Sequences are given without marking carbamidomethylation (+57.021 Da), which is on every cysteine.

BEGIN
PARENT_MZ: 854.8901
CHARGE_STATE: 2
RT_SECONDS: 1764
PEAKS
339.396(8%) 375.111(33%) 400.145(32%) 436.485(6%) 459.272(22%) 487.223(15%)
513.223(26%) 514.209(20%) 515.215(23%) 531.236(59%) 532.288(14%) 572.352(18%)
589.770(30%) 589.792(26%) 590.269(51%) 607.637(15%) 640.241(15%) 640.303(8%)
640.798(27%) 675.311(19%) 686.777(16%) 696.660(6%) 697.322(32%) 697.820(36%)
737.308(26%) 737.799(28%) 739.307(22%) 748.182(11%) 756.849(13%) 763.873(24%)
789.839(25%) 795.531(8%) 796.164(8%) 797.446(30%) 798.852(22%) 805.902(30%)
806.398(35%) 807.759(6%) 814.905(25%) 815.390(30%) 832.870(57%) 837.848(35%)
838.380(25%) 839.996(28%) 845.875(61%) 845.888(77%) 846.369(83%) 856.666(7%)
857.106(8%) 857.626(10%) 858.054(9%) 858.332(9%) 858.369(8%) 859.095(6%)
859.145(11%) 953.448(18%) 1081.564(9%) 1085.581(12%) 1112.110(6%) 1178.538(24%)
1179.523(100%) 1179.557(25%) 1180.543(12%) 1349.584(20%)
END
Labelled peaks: 459.27 (y4); 572.35 (y5); 815.39 (y6); 1178.54 (y9); 589.77 (y9²⁺); 640.30 (y10²⁺); 697.32 (y11²⁺); 531.24 (b5); 1349.58 (b11); 739.31 (b12²⁺); 789.84 (y13-NH3²⁺); 513.22 (b5-H2O); 514.21 (b5-NH3); 805.90 (precursor-H3PO4²⁺); 845.89 (precursor-H2O²⁺); 846.37 (precursor-NH3²⁺); 697.82 (y11²⁺ iso1); 806.40 (precursor-H3PO4²⁺ iso1)
Best hit: LSDNTPEHY[Phospho]LVQGR [firm, 99%]
Modifications: phosphorylation on Y9
Calculated mass: 1707.7618 Da
Matched intensity: 38%
Cleavages seen: 8 of 13
Organism: Homo sapiens
Measured neutral mass: 1707.766 Da

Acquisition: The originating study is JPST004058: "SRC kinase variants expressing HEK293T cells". The specimen is from Homo sapiens. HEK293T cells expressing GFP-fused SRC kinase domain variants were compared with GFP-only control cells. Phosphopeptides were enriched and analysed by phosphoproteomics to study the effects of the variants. Conditions of this sample: strain: HEK293T; material: cell lysate; extract: TiO2 phosphopeptide enrichment. The peptides come from proteins digested with trypsin.